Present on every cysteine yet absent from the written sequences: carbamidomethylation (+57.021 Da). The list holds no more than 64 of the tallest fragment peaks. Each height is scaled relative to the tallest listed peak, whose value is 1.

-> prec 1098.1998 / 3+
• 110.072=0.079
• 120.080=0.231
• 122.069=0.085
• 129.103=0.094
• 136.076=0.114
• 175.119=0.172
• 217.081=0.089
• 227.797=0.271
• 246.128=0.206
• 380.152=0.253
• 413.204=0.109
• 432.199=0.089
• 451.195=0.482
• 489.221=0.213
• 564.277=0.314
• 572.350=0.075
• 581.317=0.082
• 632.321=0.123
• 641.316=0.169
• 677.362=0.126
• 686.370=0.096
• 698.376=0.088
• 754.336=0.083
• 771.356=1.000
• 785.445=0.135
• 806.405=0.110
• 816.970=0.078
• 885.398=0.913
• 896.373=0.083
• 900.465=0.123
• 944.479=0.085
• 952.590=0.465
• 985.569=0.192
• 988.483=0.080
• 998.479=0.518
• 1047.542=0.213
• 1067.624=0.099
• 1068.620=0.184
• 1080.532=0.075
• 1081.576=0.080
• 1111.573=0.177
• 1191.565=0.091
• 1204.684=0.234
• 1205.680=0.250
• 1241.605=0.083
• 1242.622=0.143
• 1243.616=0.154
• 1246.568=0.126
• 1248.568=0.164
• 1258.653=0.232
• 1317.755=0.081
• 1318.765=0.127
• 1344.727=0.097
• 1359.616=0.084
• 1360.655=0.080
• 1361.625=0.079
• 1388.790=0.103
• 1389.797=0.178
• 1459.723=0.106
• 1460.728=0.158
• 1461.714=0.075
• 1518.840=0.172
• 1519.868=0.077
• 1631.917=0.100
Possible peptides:
  DKLDTLVDFPISDLDMSEFLINPNAGPCR - 99%
Mass error: -0.5 ppm
Explained intensity: 48%
Bond coverage: 15 of 28
Organism: Mus musculus
Residues whose order the peaks leave open: D1-T5, P10-S12, L14-E18, P23-A25, P27-C28
Explained peaks:
| m/z | ion |
|---|---|
| 120.08 | immonium F |
| 175.12 | y1 |
| 217.08 | internal-DT |
| 413.20 | internal-PISD |
| 432.20 | y3 |
| 489.22 | y4 |
| 564.28 | b10-NH3^2 |
| 641.32 | internal-PISDLD |
| 686.37 | b6 |
| 754.34 | y7-NH3 |
| 771.36 | y7 |
| 785.45 | b7 |
| 885.40 | y8 |
| 900.47 | b8 |
| 998.48 | y9 |
| 1047.54 | b9 |
| 1111.57 | y10 |
| 1241.61 | y11-NH3 |
| 1258.65 | y11 |
| 1344.73 | b12 |
| 1360.66 | y24^2 |
| 1459.72 | b13 |
| 1460.73 | b13 M+1 |

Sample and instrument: Organism(s): Mus musculus. Protease for the digest: trypsin. Acquisition: HCD on Orbitrap Exploris 480.